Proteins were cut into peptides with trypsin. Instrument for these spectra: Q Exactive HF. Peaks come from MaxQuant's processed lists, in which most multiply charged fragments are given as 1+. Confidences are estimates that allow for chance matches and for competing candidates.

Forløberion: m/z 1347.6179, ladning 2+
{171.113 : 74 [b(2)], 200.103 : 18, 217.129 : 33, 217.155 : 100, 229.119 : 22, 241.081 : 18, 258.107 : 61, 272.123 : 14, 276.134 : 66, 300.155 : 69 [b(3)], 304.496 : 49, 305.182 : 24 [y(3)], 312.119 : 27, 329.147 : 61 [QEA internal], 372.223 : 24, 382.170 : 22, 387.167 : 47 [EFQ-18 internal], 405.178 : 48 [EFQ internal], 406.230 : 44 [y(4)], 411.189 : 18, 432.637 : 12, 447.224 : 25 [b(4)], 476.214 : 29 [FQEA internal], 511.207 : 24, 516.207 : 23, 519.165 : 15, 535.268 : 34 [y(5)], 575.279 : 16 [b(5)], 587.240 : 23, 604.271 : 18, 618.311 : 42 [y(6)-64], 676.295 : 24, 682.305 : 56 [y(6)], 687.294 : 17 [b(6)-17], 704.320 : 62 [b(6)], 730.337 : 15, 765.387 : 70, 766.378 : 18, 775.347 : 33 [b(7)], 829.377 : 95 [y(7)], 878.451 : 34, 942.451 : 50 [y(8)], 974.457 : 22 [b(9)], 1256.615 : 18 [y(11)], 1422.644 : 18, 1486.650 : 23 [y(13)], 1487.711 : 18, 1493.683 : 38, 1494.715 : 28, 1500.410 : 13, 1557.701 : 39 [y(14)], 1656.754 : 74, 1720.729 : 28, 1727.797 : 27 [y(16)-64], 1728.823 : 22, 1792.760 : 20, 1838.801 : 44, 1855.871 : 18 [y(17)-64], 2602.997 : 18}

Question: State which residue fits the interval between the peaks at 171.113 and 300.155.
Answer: Taking the difference yields 129.042, in agreement with glutamate (E), residue mass 129.043.

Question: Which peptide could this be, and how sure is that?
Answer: AVEFQEAQAYADDNSLLFM(+15.99)ETSAK
Certainty: very high
Also possible: n/a

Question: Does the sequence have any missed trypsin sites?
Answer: No missed sites.